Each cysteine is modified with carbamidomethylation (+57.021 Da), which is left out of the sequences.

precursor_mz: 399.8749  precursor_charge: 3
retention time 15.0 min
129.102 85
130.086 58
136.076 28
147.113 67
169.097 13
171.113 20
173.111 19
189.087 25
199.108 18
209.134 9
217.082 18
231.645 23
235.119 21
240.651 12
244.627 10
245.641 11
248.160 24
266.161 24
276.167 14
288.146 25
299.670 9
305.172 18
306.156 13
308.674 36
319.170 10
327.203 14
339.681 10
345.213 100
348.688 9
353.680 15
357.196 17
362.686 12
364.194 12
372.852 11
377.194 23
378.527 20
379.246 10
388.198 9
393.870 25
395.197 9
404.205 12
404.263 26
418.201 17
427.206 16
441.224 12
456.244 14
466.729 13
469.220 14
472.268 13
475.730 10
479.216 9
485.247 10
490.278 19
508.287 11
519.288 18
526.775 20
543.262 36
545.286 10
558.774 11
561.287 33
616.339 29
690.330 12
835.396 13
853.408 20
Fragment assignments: 345.213 y(3), 129.102 y(1)-H2O, 147.113 y(1), 130.086 y(1)-NH3, 561.287 y(5), 189.087 int. ES-CO, 393.870 p-H2O+++, 266.161 b(2), 248.160 y(2), 171.113 int. PT-CO, 853.408 b(7), 490.278 b(4)-H2O, 173.111 y(3)++, 199.108 int. PT, 217.082 int. ES, 418.201 b(7)-H2O++, 427.206 b(7)++, 353.680 b(6)-H2O++, 456.244 y(4)-H2O, 327.203 y(3)-H2O, 466.729 y(8)++, 835.396 b(7)-H2O, 690.330 y(6), 362.686 b(6)++, 245.641 b(4)-H2O++, 508.287 b(4), 319.170 b(5)++, 475.730 b(8)++, 379.246 b(3)
Candidate peptides: {"HKLEESEPTK": 0.99}
Mods: none | Calculated mass: 1196.6037 Da | Error: -0.7 ppm | Intensity explained: 56% | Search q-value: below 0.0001 | Taxon: Trichoplusia ni | Residues the ladder does not order: H1-K2

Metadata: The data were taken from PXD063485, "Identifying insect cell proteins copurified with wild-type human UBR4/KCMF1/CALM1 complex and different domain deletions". The sample was sourced from Trichoplusia ni. Sample conditions: strain: High Five cells; material: purified recombinant human UBR4/KCMF1/CALM1 complex with copurified insect proteins; extract: HisTrap affinity and size-exclusion purification. The enzyme used for digestion was trypsin. Mass spectrometer Orbitrap Exploris 480, fragmentation HCD.